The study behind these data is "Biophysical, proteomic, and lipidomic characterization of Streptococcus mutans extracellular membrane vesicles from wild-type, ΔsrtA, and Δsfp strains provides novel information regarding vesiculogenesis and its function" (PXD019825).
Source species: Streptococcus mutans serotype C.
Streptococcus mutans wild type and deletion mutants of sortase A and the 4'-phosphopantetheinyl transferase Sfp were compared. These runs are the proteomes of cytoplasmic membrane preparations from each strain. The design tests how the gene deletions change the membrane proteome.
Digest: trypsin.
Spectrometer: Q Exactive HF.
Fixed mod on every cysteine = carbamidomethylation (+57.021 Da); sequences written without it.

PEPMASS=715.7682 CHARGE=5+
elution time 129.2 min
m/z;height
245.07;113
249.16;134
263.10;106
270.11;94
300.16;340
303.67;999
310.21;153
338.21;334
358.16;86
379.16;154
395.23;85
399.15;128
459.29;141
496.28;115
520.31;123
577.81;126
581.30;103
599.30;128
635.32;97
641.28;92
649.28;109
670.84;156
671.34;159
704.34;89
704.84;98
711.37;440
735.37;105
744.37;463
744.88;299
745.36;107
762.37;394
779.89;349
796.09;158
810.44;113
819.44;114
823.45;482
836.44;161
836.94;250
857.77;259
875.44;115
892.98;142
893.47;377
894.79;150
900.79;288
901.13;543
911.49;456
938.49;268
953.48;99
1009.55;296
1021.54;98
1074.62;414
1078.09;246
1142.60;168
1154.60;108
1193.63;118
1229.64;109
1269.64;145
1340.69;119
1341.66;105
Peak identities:
m/z 901.13: y24+++ M+1
m/z 744.37: y13++
m/z 911.49: y8
m/z 711.37: y6
m/z 762.37: b7
m/z 893.47: y8-H2O
m/z 779.89: y14++
m/z 300.16: int IGE
m/z 338.21: b3-H2O
m/z 900.79: y24+++
m/z 938.49: y25+++
m/z 857.77: y23+++
m/z 836.94: y15++ M+1
m/z 1078.09: y19++
m/z 1142.60: y20++
m/z 836.44: y15++
m/z 671.34: y12++ M+1
m/z 670.84: y12++
m/z 1269.64: y11
m/z 892.98: y16++
m/z 459.29: y4
m/z 599.30: b6
m/z 577.81: y10++
m/z 520.31: y9++
m/z 1340.69: y12
m/z 875.44: b8
m/z 819.44: y22+++
m/z 245.07: int ED
m/z 810.44: y7
m/z 1154.60: y10
m/z 1341.66: y24-H2O++
m/z 735.37: y13-H2O++
m/z 581.30: b6-H2O
m/z 1021.54: y18++
m/z 635.32: y11++
m/z 358.16: int LED
m/z 395.23: b4-H2O
Rank 1: ELIGEGYLEDATELEKLLAFADDKTVHDQLAK (99%)
Chemical formula: C159H252N38O55
Calculated monoisotopic mass: 3573.8090 Da
Species: Streptococcus mutans
Measured neutral mass: 3573.805 Da